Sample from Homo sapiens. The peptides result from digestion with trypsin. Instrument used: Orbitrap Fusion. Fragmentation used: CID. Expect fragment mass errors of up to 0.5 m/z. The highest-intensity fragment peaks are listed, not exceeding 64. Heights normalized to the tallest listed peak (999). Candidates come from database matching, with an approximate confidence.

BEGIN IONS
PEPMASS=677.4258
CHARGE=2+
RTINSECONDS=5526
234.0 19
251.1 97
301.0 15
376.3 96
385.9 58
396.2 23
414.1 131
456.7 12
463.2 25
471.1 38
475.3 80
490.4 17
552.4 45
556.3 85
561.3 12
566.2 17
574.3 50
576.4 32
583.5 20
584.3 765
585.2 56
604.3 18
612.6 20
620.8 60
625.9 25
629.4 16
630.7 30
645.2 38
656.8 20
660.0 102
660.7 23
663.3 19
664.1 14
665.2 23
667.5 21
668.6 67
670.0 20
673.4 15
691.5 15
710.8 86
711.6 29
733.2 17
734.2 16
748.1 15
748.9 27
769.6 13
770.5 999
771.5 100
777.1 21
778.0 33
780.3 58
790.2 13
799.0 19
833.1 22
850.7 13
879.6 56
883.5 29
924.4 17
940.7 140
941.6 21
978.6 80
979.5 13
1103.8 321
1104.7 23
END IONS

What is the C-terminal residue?
Lysine (K).

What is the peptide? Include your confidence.
LHYGLPVVVK[TMT6plex]
Assignment confidence: confident, 99%
Close rivals: none found

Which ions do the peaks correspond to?
770.5 -> y5, 584.3 -> b5, 1103.8 -> y8, 940.7 -> y7, 414.1 -> b3, 771.5 -> y5 isotope, 251.1 -> b2, 376.3 -> y1, 556.3 -> y3-H2O or a5, 978.6 -> b9, 475.3 -> y2, 668.6 -> precursor-H2O^2+, 620.8 -> y9^2+, 385.9 -> y5^2+, 780.3 -> b7, 879.6 -> b8, 585.2 -> b5 isotope, 574.3 -> y3, 552.4 -> y8^2+, 883.5 -> y6, 396.2 -> b3-H2O, 1104.7 -> y8 isotope, 941.6 -> y7 isotope, 979.5 -> b9 isotope

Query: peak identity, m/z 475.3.
Identity of m/z 475.3: y2 - the last 2 residues (VK), charge 1+.

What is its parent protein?
Catenin beta-1 (CTNNB1, P35222), residues 487 to 496.

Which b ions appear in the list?
b2, b3, b5, b7, b8 and b9.

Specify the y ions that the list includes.
y1, y2, y3, y5, y6, y7, y8 and y9.